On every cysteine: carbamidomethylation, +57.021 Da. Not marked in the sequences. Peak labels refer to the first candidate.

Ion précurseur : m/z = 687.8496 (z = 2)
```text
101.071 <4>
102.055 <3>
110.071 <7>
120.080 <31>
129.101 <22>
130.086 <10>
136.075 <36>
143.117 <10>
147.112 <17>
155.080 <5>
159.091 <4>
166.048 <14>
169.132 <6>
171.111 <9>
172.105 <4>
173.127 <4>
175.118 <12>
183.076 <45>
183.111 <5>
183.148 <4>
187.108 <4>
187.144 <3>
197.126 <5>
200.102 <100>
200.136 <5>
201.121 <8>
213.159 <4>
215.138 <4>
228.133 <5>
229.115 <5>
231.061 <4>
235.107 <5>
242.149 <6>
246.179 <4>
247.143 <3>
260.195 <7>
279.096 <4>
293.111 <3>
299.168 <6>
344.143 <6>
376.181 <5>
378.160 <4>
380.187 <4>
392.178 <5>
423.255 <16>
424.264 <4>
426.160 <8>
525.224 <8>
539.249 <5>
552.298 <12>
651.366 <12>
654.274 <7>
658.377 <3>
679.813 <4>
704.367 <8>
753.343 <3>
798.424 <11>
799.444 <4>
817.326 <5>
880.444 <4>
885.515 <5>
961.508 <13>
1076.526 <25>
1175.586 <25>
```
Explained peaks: 147.112 y1 +K, 260.195 y2 +L, 423.255 y3 +Y, 552.298 y4 +E, 651.366 y5 +V, 798.424 y6 +F, 961.508 y7 +Y, 1076.526 y8 +D, 1175.586 y9 +V, 200.102 b2 +AQ, 299.168 b3 +V, 129.101 y1-H2O, 130.086 y1-NH3, 183.076 b2-NH3, 172.105 a2, 200.136 int. QV-CO, 201.121 int. VE-CO, 228.133 int. QV, 229.115 int. VE, 247.143 int. FV, 279.096 int. DY, 293.111 int. EY, 376.181 int. FVE, 378.160 int. VDY, 392.178 int. VEY, 426.160 int. DYF, 539.249 int. YFVE, 101.071 imm Q, 102.055 imm E, 120.080 imm F, 136.075 imm Y
Putative peptide: AQVDYFVEYLK - confident, 99%
Molecular formula: C66H95N13O19 | Share of listed intensity explained: 71% | Cleavages seen: 9 of 10 | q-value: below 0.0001 | Precursor neutral mass: 1373.685 Da | Residues whose order the peaks leave open: A1-Q2

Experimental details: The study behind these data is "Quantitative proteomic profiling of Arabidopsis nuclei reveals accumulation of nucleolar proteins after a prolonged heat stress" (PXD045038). Sample origin: Arabidopsis thaliana. Percoll-gradient nuclei isolation from seedlings; nuclear proteins stacked in SDS-PAGE gel, in-gel trypsin digestion; nanoAcquity nanoLC coupled to Q Exactive Plus, data-dependent acquisition, label-free XIC quantification (Proline). Conditions of this sample: strain: Col-0; material: seedling nuclei; time: 15-day-old seedlings; medium: MS medium with 1% sucrose; extract: nuclear protein extract. enzyme=trypsin. Data acquired on Q Exactive Plus.